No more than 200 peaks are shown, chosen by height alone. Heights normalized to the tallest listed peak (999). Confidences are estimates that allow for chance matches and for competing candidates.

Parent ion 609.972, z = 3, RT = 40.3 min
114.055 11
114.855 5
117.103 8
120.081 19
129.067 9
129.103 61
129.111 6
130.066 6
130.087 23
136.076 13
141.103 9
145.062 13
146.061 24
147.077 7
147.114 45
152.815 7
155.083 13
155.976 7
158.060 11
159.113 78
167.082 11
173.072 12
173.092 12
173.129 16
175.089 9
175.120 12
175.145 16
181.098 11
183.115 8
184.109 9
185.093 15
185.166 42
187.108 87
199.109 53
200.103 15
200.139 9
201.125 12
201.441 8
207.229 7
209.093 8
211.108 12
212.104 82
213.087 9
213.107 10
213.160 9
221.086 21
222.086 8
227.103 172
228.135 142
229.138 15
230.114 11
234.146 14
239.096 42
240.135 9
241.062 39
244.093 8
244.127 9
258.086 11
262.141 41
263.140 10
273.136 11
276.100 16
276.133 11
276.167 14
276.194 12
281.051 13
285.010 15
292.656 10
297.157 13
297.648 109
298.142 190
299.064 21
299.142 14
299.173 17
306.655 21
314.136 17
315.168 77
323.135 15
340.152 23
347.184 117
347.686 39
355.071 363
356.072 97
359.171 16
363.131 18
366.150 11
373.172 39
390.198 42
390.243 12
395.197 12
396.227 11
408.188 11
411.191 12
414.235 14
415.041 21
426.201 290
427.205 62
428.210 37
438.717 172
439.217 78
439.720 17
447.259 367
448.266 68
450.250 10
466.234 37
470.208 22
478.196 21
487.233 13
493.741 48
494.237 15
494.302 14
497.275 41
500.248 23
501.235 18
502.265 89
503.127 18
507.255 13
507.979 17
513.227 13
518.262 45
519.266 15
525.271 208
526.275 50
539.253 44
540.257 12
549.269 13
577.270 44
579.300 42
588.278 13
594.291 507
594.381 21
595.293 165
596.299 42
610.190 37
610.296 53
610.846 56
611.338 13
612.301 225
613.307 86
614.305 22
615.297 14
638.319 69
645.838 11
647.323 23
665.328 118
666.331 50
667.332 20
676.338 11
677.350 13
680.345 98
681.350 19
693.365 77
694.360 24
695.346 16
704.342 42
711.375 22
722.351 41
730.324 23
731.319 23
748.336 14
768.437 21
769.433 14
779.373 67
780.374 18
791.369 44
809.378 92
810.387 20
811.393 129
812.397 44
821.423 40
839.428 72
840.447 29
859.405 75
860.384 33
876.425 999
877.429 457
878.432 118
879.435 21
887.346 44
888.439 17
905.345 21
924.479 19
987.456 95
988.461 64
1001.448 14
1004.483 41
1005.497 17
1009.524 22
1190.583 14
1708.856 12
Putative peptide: (ac)-APEAQVSVQPNFQQDK
Confidence: almost certain, 99%
Modifications: acetylation on the N-terminus | Chemical formula: C79H122N22O28 | Explained intensity: 47% | Precursor neutral mass: 1826.894 Da | Order taken from the database: S7-V8
Ions assigned:
b1	114.055
immonium F	120.081
y1-H2O	129.103
y1-NH3	130.087
y1	147.114
a2	183.115
b2	211.108
y2-H2O	244.127
y2	262.141
internal QVS-H2O	297.157
internal PEA	298.142
internal AQV	299.173
internal QVS	315.168
b3	340.152
internal PNF	359.171
y3-NH3	373.172
y3	390.198
b4	411.191
internal QVSV	414.235
internal PEAQ	426.201
internal PEAQ isotope	427.205
internal PEAQ 2nd isotope	428.210
y7++	438.717
y7++ isotope	439.217
y7++ 2nd isotope	439.720
internal QPNF	487.233
y8-H2O++	493.741
y8-NH3++	494.237
y4-H2O	500.248
y4-NH3	501.235
y4	518.262
y4 isotope	519.266
internal PEAQV	525.271
internal PEAQV isotope	526.275
b5	539.253
b5 isotope	540.257
internal PEAQVS	612.301
internal PEAQVS isotope	613.307
internal PEAQVS 2nd isotope	614.305
b6	638.319
y5-H2O	647.323
y5	665.328
y5 isotope	666.331
y5 2nd isotope	667.332
internal PNFQQD	730.324
y6	779.373
y6 isotope	780.374
y7-NH3	859.405
y7	876.425
y7 isotope	877.429
y7 2nd isotope	878.432
y7 3rd isotope	879.435
y8-NH3	987.456
y8-NH3 isotope	988.461
y8	1004.483
y10	1190.583

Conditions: The sample comes from Homo sapiens. Fragment ions were generated by HCD.